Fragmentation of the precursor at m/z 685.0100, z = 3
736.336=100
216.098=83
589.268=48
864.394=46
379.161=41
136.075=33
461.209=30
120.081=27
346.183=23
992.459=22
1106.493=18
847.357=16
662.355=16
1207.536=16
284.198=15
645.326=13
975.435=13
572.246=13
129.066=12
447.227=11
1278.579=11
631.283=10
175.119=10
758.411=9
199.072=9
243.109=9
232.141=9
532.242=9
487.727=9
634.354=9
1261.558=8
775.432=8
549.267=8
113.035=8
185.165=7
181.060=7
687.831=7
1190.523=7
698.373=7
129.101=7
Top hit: TNYLGLLATNQQFQDNGR
Est. probability: 99%
Elemental formula: C88H137N27O30 | Precursor mass error: +2.8 ppm | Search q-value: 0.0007 | From protein: Eosinophil peroxidase (Epx, D3ZSY4) | Taxon: Rattus norvegicus | Observed mass: 2052.008 Da | Stretches of unproven order: T1-N2, L4-G5
Ions assigned:
ion	m/z
immonium F	120.081
immonium Y	136.075
y(1)	175.119
b(2)-NH3	199.072
b(2)	216.098
y(2)	232.141
internal NQ	243.109
internal LGL	284.198
y(3)	346.183
b(3)	379.161
y(4)	461.209
y(8)-H2O²⁺	487.727
b(5)-NH3	532.242
b(5)	549.267
y(5)-NH3	572.246
y(5)	589.268
y(11)-NH3²⁺	631.283
a(6)	634.354
b(6)-NH3	645.326
b(6)	662.355
y(6)	736.336
b(7)-NH3	758.411
b(7)	775.432
y(7)	864.394
y(8)-NH3	975.435
y(8)	992.459
y(9)	1106.493
y(10)-NH3	1190.523
y(10)	1207.536
y(11)-NH3	1261.558
y(11)	1278.579

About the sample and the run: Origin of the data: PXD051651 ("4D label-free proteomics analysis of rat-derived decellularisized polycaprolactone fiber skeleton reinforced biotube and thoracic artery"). The sample originates from Rattus norvegicus. Recorded for this sample: material: decellularized polycaprolactone fiber reinforced biotube. The protein sample was treated with trypsin for digestion. Precursors were fragmented using HCD; instrument: Orbitrap Fusion.